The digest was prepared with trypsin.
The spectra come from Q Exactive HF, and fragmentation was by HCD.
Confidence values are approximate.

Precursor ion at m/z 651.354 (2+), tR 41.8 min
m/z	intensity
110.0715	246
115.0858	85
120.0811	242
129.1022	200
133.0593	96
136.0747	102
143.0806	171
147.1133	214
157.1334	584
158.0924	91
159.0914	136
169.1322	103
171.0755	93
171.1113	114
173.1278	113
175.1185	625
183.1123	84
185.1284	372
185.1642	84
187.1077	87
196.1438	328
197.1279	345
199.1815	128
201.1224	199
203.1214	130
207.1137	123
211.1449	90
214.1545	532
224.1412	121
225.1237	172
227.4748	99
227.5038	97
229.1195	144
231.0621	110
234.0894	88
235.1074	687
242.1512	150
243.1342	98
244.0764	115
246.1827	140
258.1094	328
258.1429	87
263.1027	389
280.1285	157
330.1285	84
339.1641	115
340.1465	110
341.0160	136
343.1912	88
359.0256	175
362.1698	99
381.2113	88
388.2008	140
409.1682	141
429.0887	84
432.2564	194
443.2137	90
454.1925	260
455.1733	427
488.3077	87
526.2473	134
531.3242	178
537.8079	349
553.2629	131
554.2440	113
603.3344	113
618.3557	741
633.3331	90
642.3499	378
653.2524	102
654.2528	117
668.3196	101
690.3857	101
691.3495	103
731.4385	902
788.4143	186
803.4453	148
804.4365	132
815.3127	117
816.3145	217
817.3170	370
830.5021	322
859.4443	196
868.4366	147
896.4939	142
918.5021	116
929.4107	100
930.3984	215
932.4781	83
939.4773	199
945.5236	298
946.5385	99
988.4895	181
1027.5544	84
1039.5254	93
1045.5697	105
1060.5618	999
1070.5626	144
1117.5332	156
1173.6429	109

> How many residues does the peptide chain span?
Number of residues: 12.

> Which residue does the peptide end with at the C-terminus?
Arginine, i.e. R.

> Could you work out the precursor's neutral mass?
Evaluating 2 × (m/z − 1.00728) gives 1300.693 Da.

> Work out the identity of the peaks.
158.0924 (y1-NH3), 175.1185 (y1), 214.1545 (a2), 224.1412 (b2-H2O), 225.1237 (b2-NH3), 242.1512 (b2), 258.1429 (int SVA), 330.1285 (int DDV), 339.1641 (b3-H2O), 340.1465 (b3-NH3), 432.2564 (y4), 443.2137 (int IDDV), 454.1925 (b4-H2O), 455.1733 (b4-NH3), 531.3242 (y5), 553.2629 (b5-H2O), 554.2440 (b5-NH3), 618.3557 (y6), 642.3499 (precursor-H2O 2+), 731.4385 (y7), 830.5021 (y8), 1060.5618 (y10), 1173.6429 (y11)

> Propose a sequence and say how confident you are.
{"QIDDVLSVASVR": "99%"}